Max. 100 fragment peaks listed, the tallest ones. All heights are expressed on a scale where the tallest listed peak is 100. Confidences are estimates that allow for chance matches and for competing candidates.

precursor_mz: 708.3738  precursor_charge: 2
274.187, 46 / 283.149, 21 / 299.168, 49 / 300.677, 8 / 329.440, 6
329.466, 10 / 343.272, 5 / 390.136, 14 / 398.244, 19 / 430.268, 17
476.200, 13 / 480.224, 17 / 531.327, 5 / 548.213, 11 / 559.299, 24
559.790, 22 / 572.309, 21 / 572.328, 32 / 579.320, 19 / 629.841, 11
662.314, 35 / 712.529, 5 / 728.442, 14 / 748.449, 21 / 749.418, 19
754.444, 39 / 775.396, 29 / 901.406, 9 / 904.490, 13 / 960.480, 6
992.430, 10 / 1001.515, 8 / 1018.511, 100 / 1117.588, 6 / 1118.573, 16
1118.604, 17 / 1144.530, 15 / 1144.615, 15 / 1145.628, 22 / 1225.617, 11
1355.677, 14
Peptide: NAIVDKISDADVR (confidence 0.90)
Modified residues: none | Calculated monoisotopic mass: 1414.7416 Da | Intensity explained: 44% | Measured neutral mass: 1414.733 Da | Residues the ladder does not order: N1-I3, D5-K6, S8-D11, V12-R13
Peak identities: y2 274.187, y6 662.314, y7 775.396, y9 1018.511, y10 1117.588, y10++ 559.299, b3 299.168, b4 398.244, b7 754.444

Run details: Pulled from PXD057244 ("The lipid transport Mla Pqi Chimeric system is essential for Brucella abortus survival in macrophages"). Sample source (organism): Brucella abortus. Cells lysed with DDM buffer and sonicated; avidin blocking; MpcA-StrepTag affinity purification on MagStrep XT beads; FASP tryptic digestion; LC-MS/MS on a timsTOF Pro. Proteins were subjected to digestion with trypsin. The peptides were measured on timsTOF Pro.